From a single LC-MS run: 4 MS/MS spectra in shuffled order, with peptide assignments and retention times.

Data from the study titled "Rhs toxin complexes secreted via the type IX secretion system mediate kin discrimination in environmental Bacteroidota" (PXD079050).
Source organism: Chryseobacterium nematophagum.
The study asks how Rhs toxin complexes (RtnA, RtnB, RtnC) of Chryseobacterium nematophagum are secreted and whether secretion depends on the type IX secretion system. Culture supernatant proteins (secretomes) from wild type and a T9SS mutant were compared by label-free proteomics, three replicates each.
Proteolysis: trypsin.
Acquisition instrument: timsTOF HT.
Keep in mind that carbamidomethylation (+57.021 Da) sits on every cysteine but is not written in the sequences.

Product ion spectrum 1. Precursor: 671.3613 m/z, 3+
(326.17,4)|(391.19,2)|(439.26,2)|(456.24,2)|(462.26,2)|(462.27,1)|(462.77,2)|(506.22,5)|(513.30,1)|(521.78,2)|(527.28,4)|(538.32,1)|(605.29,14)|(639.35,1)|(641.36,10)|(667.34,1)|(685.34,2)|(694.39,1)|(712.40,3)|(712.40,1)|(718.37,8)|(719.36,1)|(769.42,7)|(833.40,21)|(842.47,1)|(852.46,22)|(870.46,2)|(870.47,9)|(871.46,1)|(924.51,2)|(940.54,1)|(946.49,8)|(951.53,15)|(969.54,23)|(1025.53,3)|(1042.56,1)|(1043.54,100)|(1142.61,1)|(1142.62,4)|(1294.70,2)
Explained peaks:
y3+: 391.19
y4+: 506.22
y5+: 605.29
y6+: 718.37
y7+: 833.40
y8+: 946.49
y9+: 1043.54
y10+: 1142.61
b7+: 641.36
b8+: 712.40
b9+: 769.42
b10+: 870.47
b11+: 969.54
b14+: 1294.70
y9-H2O+: 1025.53
b8-H2O+: 694.39
b10-H2O+: 852.46
b11-H2O+: 951.53
a10+: 842.47
internal-PLD: 326.17
internal-PLDI: 439.26
What it could be:
1. GKGDVAIAGTVPLDIVN[Deamidated]ESR (confidence 98%)
Recorded at 44.8 min

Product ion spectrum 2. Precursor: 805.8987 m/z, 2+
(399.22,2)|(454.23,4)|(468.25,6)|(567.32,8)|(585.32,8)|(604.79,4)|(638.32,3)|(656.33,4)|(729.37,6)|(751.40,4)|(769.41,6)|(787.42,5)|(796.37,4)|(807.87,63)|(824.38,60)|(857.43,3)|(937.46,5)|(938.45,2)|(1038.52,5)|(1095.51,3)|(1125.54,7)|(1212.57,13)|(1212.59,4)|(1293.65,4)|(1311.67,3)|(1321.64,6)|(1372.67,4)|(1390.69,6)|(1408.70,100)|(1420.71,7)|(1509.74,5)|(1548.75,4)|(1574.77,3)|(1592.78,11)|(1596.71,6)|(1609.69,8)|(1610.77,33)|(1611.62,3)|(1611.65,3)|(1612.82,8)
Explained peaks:
y4+: 468.25
y8+: 824.38
y9+: 937.46
y10+: 1038.52
y11+: 1125.54
y12+: 1212.57
y13++: 656.33
y14+: 1408.70
y15+: 1509.74
b4+: 399.22
b8+: 787.42
y13-H2O+: 1293.65
y14-H2O+: 1390.69
b8-H2O+: 769.41
internal-PVSSTI: 585.32
What it could be:
1. TTPVSSTIPSGN[Deamidated]SFSK (confidence 90%)
Recorded at 31.5 min

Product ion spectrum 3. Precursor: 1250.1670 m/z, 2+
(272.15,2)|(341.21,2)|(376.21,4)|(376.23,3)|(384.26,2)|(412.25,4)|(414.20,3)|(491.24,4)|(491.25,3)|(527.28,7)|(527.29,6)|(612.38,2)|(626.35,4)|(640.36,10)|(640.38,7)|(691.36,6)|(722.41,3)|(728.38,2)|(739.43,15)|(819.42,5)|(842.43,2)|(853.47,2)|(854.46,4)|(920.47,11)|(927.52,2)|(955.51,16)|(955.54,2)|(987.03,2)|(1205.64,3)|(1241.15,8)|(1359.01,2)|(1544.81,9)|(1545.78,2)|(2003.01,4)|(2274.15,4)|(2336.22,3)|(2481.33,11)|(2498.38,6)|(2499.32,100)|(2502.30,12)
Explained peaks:
y4+: 376.23
y5+: 491.25
y7+: 691.36
y8+: 819.42
y9+: 920.47
y12+: 1205.64
y15+: 1544.81
y19++: 987.03
b3+: 341.21
b4+: 412.25
b5+: 527.28
b6+: 640.36
b7+: 739.43
b8+: 854.46
b9+: 955.51
b7-NH3+: 722.41
b23-NH3+: 2336.22
a4+: 384.26
a6+: 612.38
a9+: 927.52
precursor-H2O++: 1241.15
precursor+: 2499.32
internal-INAN[Deamidated]: 414.20
What it could be:
1. LINAN[Deamidated]IVDTPLETAITQTVN[Deamidated]GTAK (confidence 98%)
Recorded at 60.6 min

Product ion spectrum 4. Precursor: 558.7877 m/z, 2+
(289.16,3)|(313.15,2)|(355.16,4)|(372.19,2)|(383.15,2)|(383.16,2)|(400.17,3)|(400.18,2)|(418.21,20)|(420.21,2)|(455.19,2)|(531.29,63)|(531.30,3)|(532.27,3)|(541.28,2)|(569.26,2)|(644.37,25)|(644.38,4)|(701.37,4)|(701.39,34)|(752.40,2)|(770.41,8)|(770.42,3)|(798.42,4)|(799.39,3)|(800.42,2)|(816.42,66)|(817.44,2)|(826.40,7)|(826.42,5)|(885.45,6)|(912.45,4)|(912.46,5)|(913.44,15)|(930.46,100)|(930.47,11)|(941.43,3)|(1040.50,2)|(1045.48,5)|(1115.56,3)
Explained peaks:
y2+: 289.16
y3+: 418.21
y4+: 531.29
y5+: 644.37
y6+: 701.39
y7+: 816.42
y8+: 930.46
y7-H2O+: 798.42
y7-NH3+: 799.39
y8-H2O+: 912.45
y8-NH3+: 913.44
b5-H2O+: 455.19
b6-NH3+: 569.26
internal-NN[Deamidated]GI: 400.18
What it could be:
1. SVNN[Deamidated]GILENR (confidence 99%)
Recorded at 26.7 min